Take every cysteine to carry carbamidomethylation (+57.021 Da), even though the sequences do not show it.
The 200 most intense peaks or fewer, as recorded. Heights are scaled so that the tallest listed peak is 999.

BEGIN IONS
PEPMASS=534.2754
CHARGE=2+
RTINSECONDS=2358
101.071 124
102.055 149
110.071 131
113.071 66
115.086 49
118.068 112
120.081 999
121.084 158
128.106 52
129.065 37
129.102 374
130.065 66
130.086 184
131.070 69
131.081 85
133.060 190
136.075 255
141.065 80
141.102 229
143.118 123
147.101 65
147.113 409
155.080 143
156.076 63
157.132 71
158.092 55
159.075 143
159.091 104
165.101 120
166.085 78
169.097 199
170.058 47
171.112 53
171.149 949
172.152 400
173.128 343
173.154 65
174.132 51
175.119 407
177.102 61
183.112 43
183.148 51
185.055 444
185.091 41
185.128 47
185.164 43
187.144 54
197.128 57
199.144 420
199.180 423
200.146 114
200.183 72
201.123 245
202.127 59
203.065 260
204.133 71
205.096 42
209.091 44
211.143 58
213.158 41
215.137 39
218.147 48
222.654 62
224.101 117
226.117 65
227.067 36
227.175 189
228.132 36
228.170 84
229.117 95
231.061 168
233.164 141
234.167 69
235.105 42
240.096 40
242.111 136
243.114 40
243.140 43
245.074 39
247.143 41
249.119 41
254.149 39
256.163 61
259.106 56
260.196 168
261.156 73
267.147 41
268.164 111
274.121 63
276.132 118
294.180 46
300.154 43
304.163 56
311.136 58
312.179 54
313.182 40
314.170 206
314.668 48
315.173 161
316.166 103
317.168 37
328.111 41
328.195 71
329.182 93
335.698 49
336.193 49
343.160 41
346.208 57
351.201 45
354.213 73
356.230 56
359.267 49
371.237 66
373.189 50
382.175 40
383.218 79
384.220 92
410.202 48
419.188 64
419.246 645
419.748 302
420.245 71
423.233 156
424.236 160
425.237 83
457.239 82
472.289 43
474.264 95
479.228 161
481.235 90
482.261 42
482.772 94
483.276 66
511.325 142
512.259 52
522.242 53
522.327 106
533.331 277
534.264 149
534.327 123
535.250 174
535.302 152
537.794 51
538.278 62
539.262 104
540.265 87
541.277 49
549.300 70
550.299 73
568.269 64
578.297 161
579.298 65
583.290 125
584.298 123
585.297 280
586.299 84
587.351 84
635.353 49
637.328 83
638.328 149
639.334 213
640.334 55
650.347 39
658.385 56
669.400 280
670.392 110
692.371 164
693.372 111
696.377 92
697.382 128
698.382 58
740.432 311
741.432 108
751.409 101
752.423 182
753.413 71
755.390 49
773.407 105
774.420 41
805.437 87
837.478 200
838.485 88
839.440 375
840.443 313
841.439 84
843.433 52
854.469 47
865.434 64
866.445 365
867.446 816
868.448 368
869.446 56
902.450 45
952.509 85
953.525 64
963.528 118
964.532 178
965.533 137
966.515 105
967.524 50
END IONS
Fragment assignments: y1 +K at 147.113; y2 +L at 260.196; y3 +V at 359.267; y4 +Y at 522.327; y5 +F at 669.400; y6 +A at 740.432; y7 +P at 837.478; y7++ at 419.246; y8 +D at 952.509; b2 +DD at 231.061; b3 +P at 328.111; y1-H2O at 129.102; y1-NH3 at 130.086; a2 at 203.065; int PAF at 316.166; int AFY at 382.175; int PAFY at 479.228; int PAFYV at 578.297; imm. F at 120.081; imm. Y at 136.075; imm. F iso1 at 121.084; int PAF iso1 at 317.168; y7++ iso1 at 419.748; y7++ iso2 at 420.245; int PAFYV iso1 at 579.298; y6 iso1 at 741.432; y7 iso1 at 838.485
Match: DDPAFYVLK (99%)
Elemental formula: C51H74N10O15
Monoisotopic mass: 1066.5335 Da
Backbone bonds with an ion: 8 of 8

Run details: In terms of species, the sample is from Arabidopsis thaliana. The proteins were cleaved with trypsin. The spectra come from LTQ, and fragmentation was by HCD.